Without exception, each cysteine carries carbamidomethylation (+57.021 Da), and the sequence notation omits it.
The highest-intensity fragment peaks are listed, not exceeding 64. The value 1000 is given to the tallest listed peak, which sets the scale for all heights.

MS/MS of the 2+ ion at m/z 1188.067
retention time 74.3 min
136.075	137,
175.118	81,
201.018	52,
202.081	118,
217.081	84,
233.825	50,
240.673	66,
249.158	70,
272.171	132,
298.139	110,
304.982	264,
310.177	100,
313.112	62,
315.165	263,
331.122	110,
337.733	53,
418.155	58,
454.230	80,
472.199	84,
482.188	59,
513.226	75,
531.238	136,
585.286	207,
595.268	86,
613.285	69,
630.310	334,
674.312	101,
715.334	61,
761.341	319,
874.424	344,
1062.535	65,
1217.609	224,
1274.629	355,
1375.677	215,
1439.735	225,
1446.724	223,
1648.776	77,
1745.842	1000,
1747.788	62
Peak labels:
136.08 → immonium Y
202.08 → internal SN
217.08 → internal SE
298.14 → b3-H2O
310.18 → y2
313.11 → internal ESN-H2O
315.17 → internal SNL
331.12 → internal ESN
418.16 → internal SESN
454.23 → y4
472.20 → internal PSDAT
613.29 → b6-NH3
630.31 → b6
674.31 → y6
761.34 → y7
874.42 → y8
1217.61 → y11
1274.63 → y12
1375.68 → y13
1446.72 → y14
1648.78 → y16
1745.84 → y17
Leading candidate: VSESNLPSDATGPFVLSGYSGYK
Reliability: 99%
PTMs: none
Calculated monoisotopic mass: 2374.1329 Da
Intensity explained: 72%
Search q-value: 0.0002
Source protein: WD repeat-containing protein 91 (Wdr91, Q7TMQ7)
Position in protein: 641-663
Neutral mass: 2374.119 Da
Residues whose order the peaks leave open: V1-L6, S8-D9, P13-V15, G18-Y19, S20-G21, Y22-K23

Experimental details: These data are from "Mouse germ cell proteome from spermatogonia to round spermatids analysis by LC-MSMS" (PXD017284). Species sampled: Mus musculus. Experimental condition: material: male germ cells; fraction: fraction 3. Digestion: trypsin. For these measurements the instrument was Q Exactive HF and fragmentation was done by HCD.